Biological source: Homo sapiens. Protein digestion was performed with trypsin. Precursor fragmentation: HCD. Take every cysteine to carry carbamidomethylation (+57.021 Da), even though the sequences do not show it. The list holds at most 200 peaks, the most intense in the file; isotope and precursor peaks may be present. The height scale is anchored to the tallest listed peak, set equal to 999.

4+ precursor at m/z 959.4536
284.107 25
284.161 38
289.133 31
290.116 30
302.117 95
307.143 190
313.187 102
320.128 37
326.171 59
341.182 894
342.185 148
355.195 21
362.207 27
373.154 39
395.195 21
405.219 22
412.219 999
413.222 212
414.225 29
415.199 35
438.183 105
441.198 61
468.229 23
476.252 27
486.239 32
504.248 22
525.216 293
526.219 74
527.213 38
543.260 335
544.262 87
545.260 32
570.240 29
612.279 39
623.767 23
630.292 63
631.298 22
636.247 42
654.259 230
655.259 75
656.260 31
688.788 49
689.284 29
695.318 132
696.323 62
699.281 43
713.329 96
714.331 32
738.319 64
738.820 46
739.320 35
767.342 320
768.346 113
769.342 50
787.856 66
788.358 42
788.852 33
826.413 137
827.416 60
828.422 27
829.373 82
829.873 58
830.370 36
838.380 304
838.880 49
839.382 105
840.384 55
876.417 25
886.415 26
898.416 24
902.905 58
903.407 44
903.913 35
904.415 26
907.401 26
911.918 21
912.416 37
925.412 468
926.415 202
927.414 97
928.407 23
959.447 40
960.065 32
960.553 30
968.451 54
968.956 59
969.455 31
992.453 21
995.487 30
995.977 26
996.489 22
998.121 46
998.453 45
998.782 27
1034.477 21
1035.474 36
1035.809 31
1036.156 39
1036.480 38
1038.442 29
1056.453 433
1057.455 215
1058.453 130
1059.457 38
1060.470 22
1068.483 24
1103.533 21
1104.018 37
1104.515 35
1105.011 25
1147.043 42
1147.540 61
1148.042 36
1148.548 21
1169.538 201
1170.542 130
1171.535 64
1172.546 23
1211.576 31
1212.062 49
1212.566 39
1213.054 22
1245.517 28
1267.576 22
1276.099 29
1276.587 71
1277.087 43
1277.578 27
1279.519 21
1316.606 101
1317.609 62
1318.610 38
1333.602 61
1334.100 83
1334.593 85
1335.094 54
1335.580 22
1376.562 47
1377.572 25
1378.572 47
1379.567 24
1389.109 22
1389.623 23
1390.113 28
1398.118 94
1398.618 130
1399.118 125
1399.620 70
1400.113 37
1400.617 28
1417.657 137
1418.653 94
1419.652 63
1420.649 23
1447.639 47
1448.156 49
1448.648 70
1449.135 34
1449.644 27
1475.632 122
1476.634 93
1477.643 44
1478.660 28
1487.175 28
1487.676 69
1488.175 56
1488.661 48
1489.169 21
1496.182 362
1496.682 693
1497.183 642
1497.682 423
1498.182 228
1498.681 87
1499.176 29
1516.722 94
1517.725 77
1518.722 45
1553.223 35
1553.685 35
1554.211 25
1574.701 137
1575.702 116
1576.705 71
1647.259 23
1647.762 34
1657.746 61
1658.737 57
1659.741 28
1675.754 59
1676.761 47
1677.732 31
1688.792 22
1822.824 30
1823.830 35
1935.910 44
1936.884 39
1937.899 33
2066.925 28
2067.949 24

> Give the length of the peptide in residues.
It has 34 residues.

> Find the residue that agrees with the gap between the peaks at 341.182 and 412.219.
Here the gap is 71.037, a match for alanine (A) with its residue mass of 71.037.

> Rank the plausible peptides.
[+42.0106]-AQVAMSTLPVEDEESSESRMVVTFLMSALESMCK
Assignment confidence: 90%

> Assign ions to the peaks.
* 289.133 = y2-H2O
* 290.116 = y2-NH3
* 302.117 = int MST-H2O
* 307.143 = y2
* 313.187 = a3
* 320.128 = int MST
* 326.171 = int PVE
* 341.182 = b3
* 342.185 = b3 isotope
* 362.207 = int TFL
* 395.195 = b4-NH3
* 412.219 = b4
* 413.222 = b4 isotope
* 414.225 = b4 2nd isotope
* 438.183 = y3
* 441.198 = int PVED
* 525.216 = y4
* 526.219 = y4 isotope
* 543.260 = b5
* 544.262 = b5 isotope
* 570.240 = int PVEDE
* 612.279 = b6-H2O
* 630.292 = b6
* 631.298 = b6 isotope
* 636.247 = y5-H2O
* 654.259 = y5
* 655.259 = y5 isotope
* 656.260 = y5 2nd isotope
* 699.281 = int PVEDEE
* 713.329 = b7-H2O
* 714.331 = b7-H2O isotope
* 767.342 = y6
* 768.346 = y6 isotope
* 826.413 = b8-H2O
* 827.416 = b8-H2O isotope
* 828.422 = b8-H2O 2nd isotope
* 838.380 = y7
* 839.382 = y7 isotope
* 840.384 = y7 2nd isotope
* 907.401 = y8-H2O
* 925.412 = y8
* 926.415 = y8 isotope
* 927.414 = y8 2nd isotope
* 959.447 = precursor++++
* 995.487 = y17++
* 1035.474 = y27+++
* 1035.809 = y27+++ isotope
* 1038.442 = y9-H2O
* 1056.453 = y9
* 1057.455 = y9 isotope
* 1058.453 = y9 2nd isotope
* 1059.457 = y9 3rd isotope
* 1103.533 = y19++
* 1147.043 = y20++
* 1147.540 = y20++ isotope
* 1148.042 = y20++ 2nd isotope
* 1148.548 = y20++ 3rd isotope
* 1169.538 = y10
* 1170.542 = y10 isotope
* 1316.606 = y11
* 1317.609 = y11 isotope
* 1318.610 = y11 2nd isotope
* 1389.109 = y24-H2O++
* 1398.118 = y24++
* 1398.618 = y24++ isotope
* 1399.118 = y24++ 2nd isotope
* 1399.620 = y24++ 3rd isotope
* 1417.657 = y12
* 1418.653 = y12 isotope
* 1419.652 = y12 2nd isotope
* 1420.649 = y12 3rd isotope
* 1447.639 = y25++
* 1487.175 = y26-H2O++
* 1487.676 = y26-NH3++
* 1488.175 = y26-NH3++ isotope
* 1496.182 = y26++
* 1496.682 = y26++ isotope
* 1497.183 = y26++ 2nd isotope
* 1497.682 = y26++ 3rd isotope
* 1516.722 = y13
* 1517.725 = y13 isotope
* 1518.722 = y13 2nd isotope
* 1647.259 = b30-NH3++
* 1647.762 = b30-NH3++ isotope

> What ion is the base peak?
m/z 412.219 is labelled b4, which refers to the first 4 residues (AQVA), charge 1+.

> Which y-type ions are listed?
y2, y3, y4, y5, y6, y7, y8, y9, y10, y11, y12, y13, y17, y19, y20, y24, y25, y26 and y27.

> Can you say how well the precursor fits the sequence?
The error is +8.1 ppm relative to the theoretical m/z of 959.4458.

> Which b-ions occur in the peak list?
b3, b4, b5 and b6.